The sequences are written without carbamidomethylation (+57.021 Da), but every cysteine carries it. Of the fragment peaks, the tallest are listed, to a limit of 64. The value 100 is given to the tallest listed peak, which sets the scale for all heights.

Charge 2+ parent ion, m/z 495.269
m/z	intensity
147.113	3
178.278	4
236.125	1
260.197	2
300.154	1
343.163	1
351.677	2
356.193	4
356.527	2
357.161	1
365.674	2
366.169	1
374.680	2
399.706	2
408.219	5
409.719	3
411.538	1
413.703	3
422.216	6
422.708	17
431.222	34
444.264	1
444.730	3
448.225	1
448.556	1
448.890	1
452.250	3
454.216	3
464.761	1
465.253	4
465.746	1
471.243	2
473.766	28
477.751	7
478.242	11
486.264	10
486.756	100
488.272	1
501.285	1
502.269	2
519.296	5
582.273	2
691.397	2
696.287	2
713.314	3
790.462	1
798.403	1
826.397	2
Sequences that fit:
* (+43.01)-RRDQMIK (strong)
Modified residues: carbamylation on the N-terminus; Molecular formula: C39H72N16O12S; Theoretical neutral mass: 988.5236 Da; Matched intensity: 50%; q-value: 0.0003
Ion assignments:
y1: 147.113
y2: 260.197
y4: 519.296
b3: 471.243
b4++: 300.154
b5++: 365.674
b6++: 422.216
y4-H2O: 501.285
y4-NH3: 502.269
b3-NH3: 454.216
b4-NH3: 582.273
b5-NH3: 713.314
b5-NH3++: 357.161
b6-NH3: 826.397
b6-NH3++: 413.703
prec-H2O++: 486.264
prec-NH3++: 486.756

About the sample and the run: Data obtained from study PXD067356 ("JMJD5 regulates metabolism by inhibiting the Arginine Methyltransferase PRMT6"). Organisms in this study: Homo sapiens and Mus musculus. The peptides come from proteins digested with trypsin. Instrument: Orbitrap Fusion Lumos, HCD.